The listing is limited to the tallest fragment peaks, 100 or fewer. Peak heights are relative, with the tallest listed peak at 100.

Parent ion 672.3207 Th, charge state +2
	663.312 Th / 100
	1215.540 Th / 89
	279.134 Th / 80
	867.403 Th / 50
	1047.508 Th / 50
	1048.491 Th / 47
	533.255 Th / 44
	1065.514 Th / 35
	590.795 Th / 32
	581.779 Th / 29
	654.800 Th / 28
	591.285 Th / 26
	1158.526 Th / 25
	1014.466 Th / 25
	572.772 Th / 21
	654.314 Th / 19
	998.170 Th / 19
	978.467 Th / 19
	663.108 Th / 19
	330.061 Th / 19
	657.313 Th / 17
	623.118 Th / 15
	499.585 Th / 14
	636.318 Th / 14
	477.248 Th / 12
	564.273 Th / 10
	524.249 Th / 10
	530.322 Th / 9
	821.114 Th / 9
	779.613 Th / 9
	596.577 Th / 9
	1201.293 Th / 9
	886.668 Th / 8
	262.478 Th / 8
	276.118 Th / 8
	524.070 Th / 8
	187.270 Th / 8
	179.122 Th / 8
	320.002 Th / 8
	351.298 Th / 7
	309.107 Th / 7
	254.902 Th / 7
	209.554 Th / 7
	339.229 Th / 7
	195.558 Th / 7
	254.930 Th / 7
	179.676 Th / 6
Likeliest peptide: KGGSFGGRSSGSPY
How sure: high
Modified residues: none
Precursor neutral mass: 1342.627 Da
Peaks accounted for: 279.134 = y2, 477.248 = b5, 524.249 = b12-H2O²⁺, 533.255 = b12²⁺, 572.772 = b13-H2O²⁺, 581.779 = b13²⁺, 591.285 = b7, 663.312 = precursor-H2O²⁺, 867.403 = y9, 978.467 = b11, 1014.466 = y10, 1047.508 = b12-H2O, 1048.491 = b12-NH3, 1065.514 = b12, 1158.526 = y12, 1215.540 = y13

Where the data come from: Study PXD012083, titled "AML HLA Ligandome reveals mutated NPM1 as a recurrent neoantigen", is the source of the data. The sample was taken from Homo sapiens. Recorded for this sample: material: peripheral blood mononuclear cells; clinical group: acute myeloid leukemia; extract: HLA-bound peptides (immunoprecipitation). Digestion enzyme: none used. The experiment used CID for fragmentation.